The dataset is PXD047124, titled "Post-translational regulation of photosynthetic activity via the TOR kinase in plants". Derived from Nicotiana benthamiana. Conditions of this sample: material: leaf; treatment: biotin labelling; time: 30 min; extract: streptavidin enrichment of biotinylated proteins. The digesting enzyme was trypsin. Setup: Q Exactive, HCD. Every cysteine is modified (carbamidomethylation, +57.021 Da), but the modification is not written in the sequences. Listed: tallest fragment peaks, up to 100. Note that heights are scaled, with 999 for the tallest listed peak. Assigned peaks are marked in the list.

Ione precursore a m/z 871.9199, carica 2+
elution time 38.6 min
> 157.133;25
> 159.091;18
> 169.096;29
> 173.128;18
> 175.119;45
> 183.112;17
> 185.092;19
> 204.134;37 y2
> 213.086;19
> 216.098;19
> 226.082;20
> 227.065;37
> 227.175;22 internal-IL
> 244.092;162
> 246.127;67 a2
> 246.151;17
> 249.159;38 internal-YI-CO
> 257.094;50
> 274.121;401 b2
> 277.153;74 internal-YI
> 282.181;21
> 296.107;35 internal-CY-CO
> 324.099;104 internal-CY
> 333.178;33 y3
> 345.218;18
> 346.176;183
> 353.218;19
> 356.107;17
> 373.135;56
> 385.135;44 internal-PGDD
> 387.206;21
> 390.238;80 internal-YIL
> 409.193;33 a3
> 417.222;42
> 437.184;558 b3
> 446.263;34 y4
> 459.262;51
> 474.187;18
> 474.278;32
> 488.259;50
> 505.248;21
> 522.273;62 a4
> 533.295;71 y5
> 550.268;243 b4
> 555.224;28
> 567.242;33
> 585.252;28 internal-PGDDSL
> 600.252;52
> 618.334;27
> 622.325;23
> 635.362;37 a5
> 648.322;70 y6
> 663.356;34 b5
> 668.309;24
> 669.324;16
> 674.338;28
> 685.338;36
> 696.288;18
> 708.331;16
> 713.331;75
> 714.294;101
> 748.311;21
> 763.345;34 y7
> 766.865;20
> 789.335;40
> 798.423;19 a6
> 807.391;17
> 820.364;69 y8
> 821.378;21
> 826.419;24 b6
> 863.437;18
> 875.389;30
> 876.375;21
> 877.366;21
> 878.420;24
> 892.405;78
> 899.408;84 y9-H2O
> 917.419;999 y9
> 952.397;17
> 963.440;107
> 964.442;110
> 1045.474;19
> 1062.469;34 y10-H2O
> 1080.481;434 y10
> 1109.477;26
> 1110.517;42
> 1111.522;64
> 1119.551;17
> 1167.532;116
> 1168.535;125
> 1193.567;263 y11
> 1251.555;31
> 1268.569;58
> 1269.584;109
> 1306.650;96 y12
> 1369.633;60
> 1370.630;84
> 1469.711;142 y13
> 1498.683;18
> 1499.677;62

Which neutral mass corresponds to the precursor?
Neutral mass = 2 × (m/z − 1.00728) = 1741.825 Da.

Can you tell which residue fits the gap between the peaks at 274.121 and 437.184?
The gap amounts to 163.063; the matching residue is tyrosine (Y) at residue mass 163.063.

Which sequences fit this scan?
ICYILYPGDDSLEGK - 0.99

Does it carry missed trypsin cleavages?
Count: 0.

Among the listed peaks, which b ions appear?
b2, b3, b4, b5 and b6.

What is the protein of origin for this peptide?
Alpha-1,4 glucan phosphorylase (LOC104227105, A0A1U7WS86, Nicotiana sylvestris), residues 335 to 349 (shared; other genes: 2).